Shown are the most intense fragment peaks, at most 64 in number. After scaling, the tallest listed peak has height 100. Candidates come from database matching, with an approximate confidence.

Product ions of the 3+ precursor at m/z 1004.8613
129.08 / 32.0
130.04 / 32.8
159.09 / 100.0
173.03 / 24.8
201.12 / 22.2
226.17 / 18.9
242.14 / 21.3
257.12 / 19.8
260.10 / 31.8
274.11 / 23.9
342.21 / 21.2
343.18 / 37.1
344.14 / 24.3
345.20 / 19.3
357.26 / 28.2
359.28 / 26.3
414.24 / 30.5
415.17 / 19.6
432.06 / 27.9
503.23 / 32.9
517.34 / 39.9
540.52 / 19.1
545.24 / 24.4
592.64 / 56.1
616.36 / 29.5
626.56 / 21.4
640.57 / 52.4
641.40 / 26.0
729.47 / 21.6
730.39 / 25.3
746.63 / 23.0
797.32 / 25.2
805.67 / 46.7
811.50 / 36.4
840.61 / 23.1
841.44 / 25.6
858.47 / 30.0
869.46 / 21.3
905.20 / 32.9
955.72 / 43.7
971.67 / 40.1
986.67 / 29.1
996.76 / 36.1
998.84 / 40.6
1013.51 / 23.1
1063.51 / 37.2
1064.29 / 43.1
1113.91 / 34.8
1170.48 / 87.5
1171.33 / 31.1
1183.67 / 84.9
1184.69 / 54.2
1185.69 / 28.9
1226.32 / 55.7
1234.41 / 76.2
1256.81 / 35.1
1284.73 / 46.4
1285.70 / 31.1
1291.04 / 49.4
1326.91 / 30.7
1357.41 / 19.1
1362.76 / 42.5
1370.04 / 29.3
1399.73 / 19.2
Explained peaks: 260.10 [y2+ +IK], 503.23 [y4+ +QD], 616.36 [y5+ +I], 729.47 [y6+ +L], 858.47 [y7+ +Q[+0.9840]], 986.67 [y8+ +Q], 1013.51 [y18++], 1064.29 [y19++ +T], 1113.91 [y20++ +V], 1170.48 [y21++ +N], 1234.41 [y22++ +Q], 1291.04 [y23++ +I], 1326.91 [y24++ +A], 1370.04 [y25++ +S], 274.11 [b2+ +WS], 432.06 [b4+ +SA], 545.24 [b5+ +I], 129.08 [y1-H2O+], 242.14 [y2-H2O+], 357.26 [y3-H2O+], 840.61 [y7-H2O+], 343.18 [b3-H2O+], 869.46 [b8-NH3+], 841.44 [y15++ or y7-NH3+], 998.84 [parent-H2O+++], 159.09 [imm. W]
Match: WSSAIQNVTDTKAPIDTPTQQ[+0.9840]LIQDIK, probability 0.45; or WSSAIQNVTDTKAPIDTPTQQLIQDIK as its M+1 isotope, probability 0.30; or WSSAIQNVTDTKAPIDTPTQ[+0.9840]QLIQDIK, probability 0.05
Precursor neutral mass: 3011.562 Da

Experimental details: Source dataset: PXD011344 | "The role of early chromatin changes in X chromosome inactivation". Species of origin: Mus musculus. Experimental condition: strain: TX1072 female embryonic stem cell line or derived clone; material: embryonic stem cell nuclear extract; extract: anti-FLAG immunoprecipitation, on-bead digest. Protease used: trypsin. Mass spectrometer Orbitrap Fusion, fragmentation HCD. MS2 resolution: low (0.5 m/z tolerance).